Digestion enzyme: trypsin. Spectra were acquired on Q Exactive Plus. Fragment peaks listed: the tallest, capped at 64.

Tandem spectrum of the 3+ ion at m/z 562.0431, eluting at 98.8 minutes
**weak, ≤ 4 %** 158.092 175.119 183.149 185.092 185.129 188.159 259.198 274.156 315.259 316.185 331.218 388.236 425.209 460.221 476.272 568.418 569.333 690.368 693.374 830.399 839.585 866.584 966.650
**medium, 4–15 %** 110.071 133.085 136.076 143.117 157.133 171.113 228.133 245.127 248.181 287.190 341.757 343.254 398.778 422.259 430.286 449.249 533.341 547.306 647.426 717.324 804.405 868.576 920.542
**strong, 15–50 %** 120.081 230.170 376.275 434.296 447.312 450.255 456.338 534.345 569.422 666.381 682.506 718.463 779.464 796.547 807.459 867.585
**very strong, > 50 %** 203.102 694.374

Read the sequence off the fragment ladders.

For the precursor at m/z 562.0431 in charge state 3+, the neutral mass is 1683.107 Da.

y series from the C-terminal end, starting value H2O + H+ (19.018):
y1 376.275: +357.257 = K(+229.16)
y2 447.312: +71.037 = A
y3 534.345: +87.033 = S
y4 647.426: +113.081 = L/I
y5 718.463: +71.037 = A
From the last y ion up to MH+: 965.65 = an unassigned stretch

Take a proton (1.007) as the start and read the b series from the N-terminus:
b1 343.254: +342.247 = L/I with the terminal +229.16
b2 456.338: +113.084 = L/I
b3 569.422: +113.084 = L/I
b4 682.506: +113.084 = L/I
b5 796.547: +114.041 = N
b6 867.585: +71.038 = A
b7 966.650: +99.065 = V

Assigned peptide [TMT6plex]-LILLNAVALSAK[TMT6plex], theoretical mass 1683.106 Da. The masses do not tell L from I, so that choice is not read from the ladders.

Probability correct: 0.99
Assignments: tag ion at 230.17; a1 at 315.26; b1 at 343.25; y1 at 376.28; y2-NH3 at 430.29; y2 at 447.31; b2 at 456.34; y3 at 534.35; b3 at 569.42; y4 at 647.43; b4 at 682.51; y5 at 718.46; b5 at 796.55; a6 at 839.59; b6 at 867.59; b7 at 966.65
Probable co-eluting peptide: [TMT6plex]-GYPFILPS [z=2] - y2 at 203.10; y3 at 316.19; b2 at 450.26; b3 at 547.31; b4 at 694.37; b5 at 807.46; b6 at 920.54